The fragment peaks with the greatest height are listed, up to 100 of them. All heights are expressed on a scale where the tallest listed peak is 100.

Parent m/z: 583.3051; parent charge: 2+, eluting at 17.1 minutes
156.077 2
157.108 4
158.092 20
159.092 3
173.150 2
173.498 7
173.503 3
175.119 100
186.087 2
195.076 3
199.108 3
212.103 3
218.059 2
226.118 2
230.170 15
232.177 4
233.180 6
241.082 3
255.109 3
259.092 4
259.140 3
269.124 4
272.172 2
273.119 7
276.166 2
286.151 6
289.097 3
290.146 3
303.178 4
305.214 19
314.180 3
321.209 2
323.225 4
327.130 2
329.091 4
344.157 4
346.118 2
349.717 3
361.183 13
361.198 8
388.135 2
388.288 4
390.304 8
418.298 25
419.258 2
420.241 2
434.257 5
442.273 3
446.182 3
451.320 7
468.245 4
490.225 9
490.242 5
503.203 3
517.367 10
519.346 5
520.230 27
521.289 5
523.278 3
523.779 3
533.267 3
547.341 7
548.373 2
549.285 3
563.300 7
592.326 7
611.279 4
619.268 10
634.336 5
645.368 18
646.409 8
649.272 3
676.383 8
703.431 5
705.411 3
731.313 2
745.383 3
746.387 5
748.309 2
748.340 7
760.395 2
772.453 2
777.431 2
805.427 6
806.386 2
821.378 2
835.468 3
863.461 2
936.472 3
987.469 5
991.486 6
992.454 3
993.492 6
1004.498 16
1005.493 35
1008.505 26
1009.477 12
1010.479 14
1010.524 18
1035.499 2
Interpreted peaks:
175.119,y1 +R
290.146,y2 +D
361.183,y3 +A
490.225,y4 +E
619.268,y5 +E
748.309,y6 +E
418.298,b1 +[TMTpro]-L
547.341,b2 +E
676.383,b3 +E
805.427,b4 +E
991.486,b6 +AD
157.108,y1-H2O
158.092,y1-NH3
273.119,y2-NH3
344.157,y3-NH3
390.304,a1
519.346,a2
777.431,a4
388.135,int(EEE)
305.214,intact tag
Leading candidate: [TMTpro]-LEEEADR
Probability: 99%
PTMs: a TMTpro tag on the N-terminus
Elemental formula: C42[13C]7H81N11[15N]2O19
Share of listed intensity explained: 37%
Bond coverage: 6 of 6

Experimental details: In terms of species, the sample is from Rattus norvegicus. Sample conditions: material: whole brain. Digestion protease: trypsin. Setup: Orbitrap Fusion, HCD.